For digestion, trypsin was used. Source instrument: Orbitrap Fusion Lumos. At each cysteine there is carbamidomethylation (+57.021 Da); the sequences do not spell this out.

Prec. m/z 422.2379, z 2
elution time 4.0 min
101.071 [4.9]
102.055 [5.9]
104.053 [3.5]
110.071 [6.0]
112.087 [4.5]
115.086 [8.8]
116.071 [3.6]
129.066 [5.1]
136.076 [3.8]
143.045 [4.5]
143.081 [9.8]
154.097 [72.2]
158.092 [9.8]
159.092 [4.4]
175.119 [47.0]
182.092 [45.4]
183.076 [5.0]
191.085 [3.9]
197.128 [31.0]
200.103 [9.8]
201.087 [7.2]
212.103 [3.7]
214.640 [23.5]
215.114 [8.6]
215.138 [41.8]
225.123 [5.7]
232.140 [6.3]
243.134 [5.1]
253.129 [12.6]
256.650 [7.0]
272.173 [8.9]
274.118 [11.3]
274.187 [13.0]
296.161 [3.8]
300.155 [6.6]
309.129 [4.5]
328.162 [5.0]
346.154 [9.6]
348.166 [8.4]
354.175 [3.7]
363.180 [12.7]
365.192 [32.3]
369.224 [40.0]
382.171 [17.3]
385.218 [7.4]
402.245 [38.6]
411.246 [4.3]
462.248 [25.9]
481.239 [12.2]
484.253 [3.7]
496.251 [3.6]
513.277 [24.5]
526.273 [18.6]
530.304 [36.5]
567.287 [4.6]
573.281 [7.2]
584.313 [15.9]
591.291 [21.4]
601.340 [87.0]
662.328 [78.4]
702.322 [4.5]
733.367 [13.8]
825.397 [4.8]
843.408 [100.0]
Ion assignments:
175.119: y1
274.187: y2
402.245: y3
530.304: y4
601.340: y5
243.134: b2
158.092: y1-NH3
385.218: y3-NH3
513.277: y4-NH3
584.313: y5-NH3
225.123: b2-H2O
296.161: b3-H2O
102.055: a1
215.138: a2
328.162: int AQQ
101.071: imm(Q)
112.087: imm(R-NH3)
Peptide candidates:
1. ELAQQVR [very high, 98%]
Mods: none
Formula: C35H62N12O12
Calculated mass: 842.4610 Da
Explained intensity: 32%